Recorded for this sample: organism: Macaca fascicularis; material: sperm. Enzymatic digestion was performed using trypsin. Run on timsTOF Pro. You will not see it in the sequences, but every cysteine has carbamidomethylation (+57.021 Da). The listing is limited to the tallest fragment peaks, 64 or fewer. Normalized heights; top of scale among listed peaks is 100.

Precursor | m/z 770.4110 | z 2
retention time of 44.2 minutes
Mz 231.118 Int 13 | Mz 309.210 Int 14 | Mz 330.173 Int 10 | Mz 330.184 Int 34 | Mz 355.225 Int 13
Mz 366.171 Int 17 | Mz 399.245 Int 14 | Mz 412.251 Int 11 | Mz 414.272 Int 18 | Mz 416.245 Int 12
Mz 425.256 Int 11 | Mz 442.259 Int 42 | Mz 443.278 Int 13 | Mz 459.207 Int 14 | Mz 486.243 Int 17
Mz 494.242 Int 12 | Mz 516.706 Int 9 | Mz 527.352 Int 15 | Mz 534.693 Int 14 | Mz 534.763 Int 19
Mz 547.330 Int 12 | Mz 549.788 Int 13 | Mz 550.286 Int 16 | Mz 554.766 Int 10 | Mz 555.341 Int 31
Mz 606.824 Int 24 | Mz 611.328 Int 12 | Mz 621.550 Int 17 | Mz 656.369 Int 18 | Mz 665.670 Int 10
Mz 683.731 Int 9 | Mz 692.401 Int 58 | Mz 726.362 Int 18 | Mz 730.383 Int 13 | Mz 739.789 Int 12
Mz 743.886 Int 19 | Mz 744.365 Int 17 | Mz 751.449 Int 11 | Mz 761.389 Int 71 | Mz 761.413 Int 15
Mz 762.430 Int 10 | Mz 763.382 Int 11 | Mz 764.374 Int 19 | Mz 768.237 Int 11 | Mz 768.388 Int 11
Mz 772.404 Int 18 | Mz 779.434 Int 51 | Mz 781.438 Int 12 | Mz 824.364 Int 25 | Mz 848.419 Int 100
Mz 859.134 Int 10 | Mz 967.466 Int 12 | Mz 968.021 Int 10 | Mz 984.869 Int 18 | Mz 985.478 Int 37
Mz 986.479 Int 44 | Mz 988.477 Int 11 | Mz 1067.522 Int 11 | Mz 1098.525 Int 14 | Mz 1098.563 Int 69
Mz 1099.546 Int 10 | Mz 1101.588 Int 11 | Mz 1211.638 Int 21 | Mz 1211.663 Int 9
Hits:
- SAAVILHSPLTSGMR [90%]
Chemical formula: C66H114N20O20S
Calculated monoisotopic mass: 1538.8239 Da
Cleavages seen: 5 of 14
Measured neutral mass: 1538.807 Da
Order not shown by the fragments: S1-V4, P9-R15
Assignments: 442.259 b5; 527.352 a6; 549.788 y10^2; 550.286 y10^2 13C; 555.341 b6; 692.401 b7; 744.365 y7-NH3; 761.389 y7; 761.413 p-H2O^2; 779.434 b8; 848.419 y8; 967.466 y9-H2O; 985.478 y9; 986.479 y9 13C; 1098.563 y10; 1211.638 y11